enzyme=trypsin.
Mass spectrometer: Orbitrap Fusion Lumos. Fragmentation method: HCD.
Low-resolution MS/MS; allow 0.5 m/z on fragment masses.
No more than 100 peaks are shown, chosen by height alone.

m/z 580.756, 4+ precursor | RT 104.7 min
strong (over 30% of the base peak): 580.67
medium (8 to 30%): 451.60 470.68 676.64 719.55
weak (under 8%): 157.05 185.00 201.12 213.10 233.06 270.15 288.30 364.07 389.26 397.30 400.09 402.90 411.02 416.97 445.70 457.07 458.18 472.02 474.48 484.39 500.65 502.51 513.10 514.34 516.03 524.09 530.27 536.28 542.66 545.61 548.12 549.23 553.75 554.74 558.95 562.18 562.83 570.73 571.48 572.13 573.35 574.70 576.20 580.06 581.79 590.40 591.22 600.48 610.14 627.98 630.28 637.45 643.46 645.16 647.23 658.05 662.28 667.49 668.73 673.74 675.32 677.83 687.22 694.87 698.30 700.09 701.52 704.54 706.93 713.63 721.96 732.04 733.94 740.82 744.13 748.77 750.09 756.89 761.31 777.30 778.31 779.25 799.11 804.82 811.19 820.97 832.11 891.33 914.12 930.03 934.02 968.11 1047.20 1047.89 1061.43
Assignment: YC[Nethylmaleimide]EHYFPDLLDHLSSC[Nethylmaleimide]K, 99%
Elemental formula: C105H146N24O32S2
Calculated monoisotopic mass: 2318.9976 Da
Backbone bonds with an ion: 11 of 16
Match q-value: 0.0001
Residues whose order the peaks leave open: C2-E3, L13-K17
Fragment matches:
- y5, 662.28
- y6, 799.11
- y7, 914.12
- y8++, 514.34
- y9++, 570.73
- y10++, 627.98
- y11++, 676.64
- y11+++, 451.60
- y12++, 750.09
- y14+++, 600.48
- y16+++, 719.55
- b4, 658.05
- b5++, 411.02
- b6, 968.11
- y5-NH3, 645.16
- y14-H2O++, 891.33
- precursor-H2O++++, 576.20